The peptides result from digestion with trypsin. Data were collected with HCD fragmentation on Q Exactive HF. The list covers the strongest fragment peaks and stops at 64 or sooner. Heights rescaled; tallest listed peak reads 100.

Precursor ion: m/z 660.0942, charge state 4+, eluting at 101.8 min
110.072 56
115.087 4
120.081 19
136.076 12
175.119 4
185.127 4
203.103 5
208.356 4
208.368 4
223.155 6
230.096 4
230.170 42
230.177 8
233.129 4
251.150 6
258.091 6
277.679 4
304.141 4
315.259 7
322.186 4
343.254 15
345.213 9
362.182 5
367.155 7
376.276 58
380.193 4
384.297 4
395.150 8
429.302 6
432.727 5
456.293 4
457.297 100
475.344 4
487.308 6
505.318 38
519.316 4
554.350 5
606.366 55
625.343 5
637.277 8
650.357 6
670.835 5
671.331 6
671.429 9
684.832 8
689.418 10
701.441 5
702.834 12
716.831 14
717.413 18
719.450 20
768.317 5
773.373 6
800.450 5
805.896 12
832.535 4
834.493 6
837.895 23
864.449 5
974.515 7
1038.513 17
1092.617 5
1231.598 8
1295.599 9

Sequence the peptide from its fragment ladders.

The precursor is at m/z 660.0942, its charge is 4+, and its neutral mass is 2636.348 Da.

Take water plus a proton (19.018) as the start and read the y series from the C-terminus:
y1 376.276: +357.258 = K(+229.16)
y2 505.318: +129.042 = E
y3 606.366: +101.048 = T
y4 719.450: +113.084 = L/I
y5 832.535: +113.085 = L/I
y7 1092.617: +260.082 = a gap that could be E + M
Subtract the last y ion from the whole peptide (MH+): 1544.74 = a gap (residues unknown)

Take a proton (1.007) as the start and read the b series from the N-terminus:
b1 343.254: +342.247 = L/I with the terminal +229.16
b2 457.297: +114.043 = N
b3 554.350: +97.053 = P
b4 717.413: +163.063 = Y
b5 864.449: +147.036 = M(+15.99)
b7 1038.513: +174.064 = a gap consistent with S + S
b9 1295.599: +257.086 = a gap that could be C(+57.02) + P, or E + Q

From b 1295.599, y 1092.617 and the neutral mass: 250.15 = a gap that could be H + L/I

These steps get as far as [TMT6plex]-LNPYM[Oxidation][174.064][257.086][250.15][260.082]LLTEK[TMT6plex], leaving the gaps open. L stands for leucine or isoleucine, which have the same mass.

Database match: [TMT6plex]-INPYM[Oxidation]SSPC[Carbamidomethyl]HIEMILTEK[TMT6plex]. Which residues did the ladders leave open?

The gap of 174.064 is SS, calculated 174.064.
The gap of 257.086 is PC[Carbamidomethyl], calculated 257.083.
The gap of 250.15 is HI, calculated 250.143.
The gap of 260.082 is EM, calculated 260.083.
Its calculated mass is 2636.342 Da, and the precursor gives 2636.348.

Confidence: 99%
Assignments:
ion	m/z
immonium H	110.072
immonium Y	136.076
int HI-CO	223.155
int PC[Carbamidomethyl]-CO	230.096
cleaved tag	230.170
int HI	251.150
int PC[Carbamidomethyl]	258.091
a1	315.259
b1	343.254
int HIE-H2O	362.182
y1	376.276
int HIE	380.193
int PC[Carbamidomethyl]H	395.150
a2	429.302
b2	457.297
y2-H2O	487.308
y2	505.318
b3	554.350
y3	606.366
int PC[Carbamidomethyl]HIE	637.277
a4	689.418
y4-H2O	701.441
b10²⁺	716.831
b4	717.413
y4	719.450
int PC[Carbamidomethyl]HIEM	768.317
b11²⁺	773.373
b5-CH4SO	800.450
y5	832.535
b12²⁺	837.895
b5	864.449
b7-CH4SO	974.515
b7	1038.513
y7	1092.617
b9-CH4SO	1231.598
b9	1295.599